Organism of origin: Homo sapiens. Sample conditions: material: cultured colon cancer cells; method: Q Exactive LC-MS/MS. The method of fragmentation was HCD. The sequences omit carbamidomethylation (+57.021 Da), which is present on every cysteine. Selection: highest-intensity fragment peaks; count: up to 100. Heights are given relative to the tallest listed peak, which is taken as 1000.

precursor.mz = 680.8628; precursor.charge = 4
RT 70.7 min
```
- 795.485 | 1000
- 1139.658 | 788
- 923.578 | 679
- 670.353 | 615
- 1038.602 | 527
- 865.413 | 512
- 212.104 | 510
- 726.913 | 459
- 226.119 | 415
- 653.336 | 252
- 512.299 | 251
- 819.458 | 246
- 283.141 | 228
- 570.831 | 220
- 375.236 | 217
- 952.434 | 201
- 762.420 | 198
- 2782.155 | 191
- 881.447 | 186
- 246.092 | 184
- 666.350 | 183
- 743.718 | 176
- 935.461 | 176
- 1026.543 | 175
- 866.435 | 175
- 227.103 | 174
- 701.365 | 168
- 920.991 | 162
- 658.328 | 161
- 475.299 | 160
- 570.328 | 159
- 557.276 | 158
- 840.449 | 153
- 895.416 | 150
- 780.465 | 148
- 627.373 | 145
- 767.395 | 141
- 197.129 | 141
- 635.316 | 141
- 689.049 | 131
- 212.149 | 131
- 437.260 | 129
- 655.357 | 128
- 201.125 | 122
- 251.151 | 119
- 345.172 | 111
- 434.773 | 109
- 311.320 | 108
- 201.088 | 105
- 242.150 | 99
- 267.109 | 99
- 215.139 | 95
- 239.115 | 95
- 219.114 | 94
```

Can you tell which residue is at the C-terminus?
Arginine [R].

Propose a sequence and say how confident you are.
#1 ANKQDLPNAMNAAEITDKLGLHSLR (high)

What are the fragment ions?
internal IT-H2O at 197.129 | internal AE at 201.088 | internal SL at 201.125 | internal PN at 212.104 | internal IT at 215.139 | internal MN at 246.092 | internal LH at 251.151 | internal PNA at 283.141 | y3 at 375.236 | y4 at 512.299 | b5 at 557.276 | y10++ at 570.328 | y10++ 13C at 570.831 | b6-NH3 at 653.336 | b6 at 670.353 | y13++ at 726.913 | y14++ at 762.420 | b7 at 767.395 | y7 at 795.485 | y15++ at 819.458 | b8 at 881.447 | y8 at 923.578 | b9-NH3 at 935.461 | y9 at 1038.602 | y10 at 1139.658

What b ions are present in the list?
b5, b6, b7 and b8.